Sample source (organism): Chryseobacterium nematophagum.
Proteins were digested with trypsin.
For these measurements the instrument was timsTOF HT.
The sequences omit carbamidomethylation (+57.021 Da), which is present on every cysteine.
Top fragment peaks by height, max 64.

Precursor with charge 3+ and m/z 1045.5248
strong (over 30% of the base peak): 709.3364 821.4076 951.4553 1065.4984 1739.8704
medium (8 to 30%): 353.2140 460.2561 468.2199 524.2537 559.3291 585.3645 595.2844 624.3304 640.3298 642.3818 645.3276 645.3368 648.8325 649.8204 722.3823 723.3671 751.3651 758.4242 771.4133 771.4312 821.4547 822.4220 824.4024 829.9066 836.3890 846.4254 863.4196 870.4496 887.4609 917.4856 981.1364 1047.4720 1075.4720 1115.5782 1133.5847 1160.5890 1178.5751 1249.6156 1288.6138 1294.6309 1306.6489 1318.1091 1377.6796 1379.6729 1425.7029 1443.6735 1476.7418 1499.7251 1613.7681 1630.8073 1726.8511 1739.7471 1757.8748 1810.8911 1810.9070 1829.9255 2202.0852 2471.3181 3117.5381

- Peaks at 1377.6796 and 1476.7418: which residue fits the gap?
  A difference of 99.0622 is observed; it matches valine (V), residue mass 99.0684.

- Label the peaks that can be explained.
  524.2537 y4, 595.2844 y5, 709.3364 y6, 822.4220 y7, 951.4553 y8, 1065.4984 y9, 1178.5751 y10, 1249.6156 y11, 1306.6489 y12, 1377.6796 y13, 1476.7418 y14, 846.4254 y17^2, 585.3645 b6, 642.3818 b7, 771.4312 b8, 1133.5847 b11, 1757.8748 b17, 645.3276 y6-64, 887.4609 y8-64, 1047.4720 y9-18, 1160.5890 y10-18, 1288.6138 y12-18, 1115.5782 b11-18, 1425.7029 b13-18, 1739.8704 b17-18, 1810.9070 b18-18

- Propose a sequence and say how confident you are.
    LALSVTGEYAQYFGGTVAGALNEINATM[Oxidation]TR	0.99